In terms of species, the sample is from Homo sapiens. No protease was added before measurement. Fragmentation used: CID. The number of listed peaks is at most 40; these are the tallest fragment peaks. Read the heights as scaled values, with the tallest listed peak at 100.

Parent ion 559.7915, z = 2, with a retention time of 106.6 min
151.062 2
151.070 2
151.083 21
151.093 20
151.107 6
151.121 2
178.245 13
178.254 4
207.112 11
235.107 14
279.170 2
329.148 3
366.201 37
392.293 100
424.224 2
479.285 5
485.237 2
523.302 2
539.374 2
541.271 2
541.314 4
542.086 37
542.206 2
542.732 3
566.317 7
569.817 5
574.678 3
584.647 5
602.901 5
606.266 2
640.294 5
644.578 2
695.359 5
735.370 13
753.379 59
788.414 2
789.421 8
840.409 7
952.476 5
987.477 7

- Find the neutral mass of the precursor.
  Using (m/z − 1.00728) × 2, the mass is 1117.568 Da.

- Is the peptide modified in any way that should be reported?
  No, none.

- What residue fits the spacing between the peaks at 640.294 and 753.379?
  They sit 113.085 apart, and that matches leucine or isoleucine (L/I) (residue mass 113.084).

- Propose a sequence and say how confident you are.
  FYIESISFL
Certainty: 0.99
Also possible: -

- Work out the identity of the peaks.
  {"279.170": "y2", "366.201": "y3", "424.224": "b3", "479.285": "y4", "566.317": "y5", "640.294": "b5", "695.359": "y6", "735.370": "b6-H2O", "753.379": "b6", "840.409": "b7", "987.477": "b8"}

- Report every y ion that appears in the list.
  y2, y3, y4, y5 and y6.

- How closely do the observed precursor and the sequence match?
  m/z calculated: 559.7921. Resulting error: -1.0 ppm.

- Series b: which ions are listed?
  b3, b5, b6, b7 and b8.

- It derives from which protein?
  FERM domain-containing protein 4B (FRMD4B, Q9Y2L6), residues 140 to 148.